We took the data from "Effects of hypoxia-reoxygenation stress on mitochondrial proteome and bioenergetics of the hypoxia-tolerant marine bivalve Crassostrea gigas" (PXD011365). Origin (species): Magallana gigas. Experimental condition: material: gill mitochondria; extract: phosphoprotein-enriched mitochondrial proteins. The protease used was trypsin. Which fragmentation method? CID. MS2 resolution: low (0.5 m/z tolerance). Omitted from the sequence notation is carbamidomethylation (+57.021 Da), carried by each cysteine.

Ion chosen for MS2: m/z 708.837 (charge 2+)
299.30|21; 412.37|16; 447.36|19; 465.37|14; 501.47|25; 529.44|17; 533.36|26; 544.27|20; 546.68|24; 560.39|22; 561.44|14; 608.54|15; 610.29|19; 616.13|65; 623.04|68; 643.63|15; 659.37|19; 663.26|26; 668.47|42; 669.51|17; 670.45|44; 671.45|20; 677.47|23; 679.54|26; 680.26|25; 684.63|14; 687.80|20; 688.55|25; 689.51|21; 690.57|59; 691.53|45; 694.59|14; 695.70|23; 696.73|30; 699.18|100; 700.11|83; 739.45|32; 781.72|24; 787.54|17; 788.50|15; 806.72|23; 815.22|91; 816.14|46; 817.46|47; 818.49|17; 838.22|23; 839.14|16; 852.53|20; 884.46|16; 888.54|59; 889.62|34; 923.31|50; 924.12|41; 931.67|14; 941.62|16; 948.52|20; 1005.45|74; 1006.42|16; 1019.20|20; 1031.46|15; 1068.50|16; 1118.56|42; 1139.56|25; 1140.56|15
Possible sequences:
1. GDGADIAFHFNPR | near certain, 99%
Elemental formula: C63H89N19O19
Calculated mass: 1415.6582 Da
Intensity explained: 20%
Bonds covered: 7 of 12
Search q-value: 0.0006
From protein: Galectin (A0A8W8LBF2)
Organism: Magallana gigas
Measured neutral mass: 1415.659 Da
Ions assigned: {"y8^2": 501.47, "b6": 529.44, "y4": 533.36, "y11^2": 623.04, "y5": 670.45, "y5 iso1": 671.45, "y6": 817.46, "y6 iso1": 818.49, "b9": 884.46, "y7": 888.54, "y7 iso1": 889.62, "b10": 1031.46}